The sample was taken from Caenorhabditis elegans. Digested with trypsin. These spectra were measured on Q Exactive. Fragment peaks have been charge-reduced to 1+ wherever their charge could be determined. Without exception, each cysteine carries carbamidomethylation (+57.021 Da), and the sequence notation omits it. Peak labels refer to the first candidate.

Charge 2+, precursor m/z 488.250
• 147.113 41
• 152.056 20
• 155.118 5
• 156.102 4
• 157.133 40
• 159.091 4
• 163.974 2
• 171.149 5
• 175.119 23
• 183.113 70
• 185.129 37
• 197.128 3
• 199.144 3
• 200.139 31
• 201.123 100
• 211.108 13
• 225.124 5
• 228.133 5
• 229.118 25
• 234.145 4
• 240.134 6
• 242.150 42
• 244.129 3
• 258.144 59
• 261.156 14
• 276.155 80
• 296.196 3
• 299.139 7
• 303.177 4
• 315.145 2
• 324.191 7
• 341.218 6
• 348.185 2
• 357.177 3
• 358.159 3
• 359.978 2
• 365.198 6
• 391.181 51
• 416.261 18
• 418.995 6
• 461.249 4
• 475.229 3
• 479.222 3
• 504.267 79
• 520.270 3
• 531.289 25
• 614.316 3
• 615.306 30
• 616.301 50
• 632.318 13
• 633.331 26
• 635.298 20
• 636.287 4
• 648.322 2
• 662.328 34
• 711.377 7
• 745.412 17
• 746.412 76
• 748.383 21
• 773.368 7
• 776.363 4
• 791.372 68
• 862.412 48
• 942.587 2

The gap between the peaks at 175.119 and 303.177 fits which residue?
A gap of 128.058 fits glutamine (Q), residue mass 128.059.

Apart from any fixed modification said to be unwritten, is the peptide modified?
Negative.

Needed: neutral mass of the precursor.
A neutral mass of 974.485 Da follows from (m/z − 1.00728) × 2.

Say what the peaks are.
| m/z | ion |
|---|---|
| 175.119 | y(1) +R |
| 303.177 | y(2) +Q |
| 416.261 | y(3) +L |
| 531.289 | y(4) +D |
| 662.328 | y(5) +M |
| 791.372 | y(6) +E |
| 862.412 | y(7) +A |
| 185.129 | b(2) +LA |
| 773.368 | y(6)-H2O |
| 157.133 | a(2) |
| 357.177 | internal-DLQ |

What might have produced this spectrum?
#1 LAEMDLQR (very strong)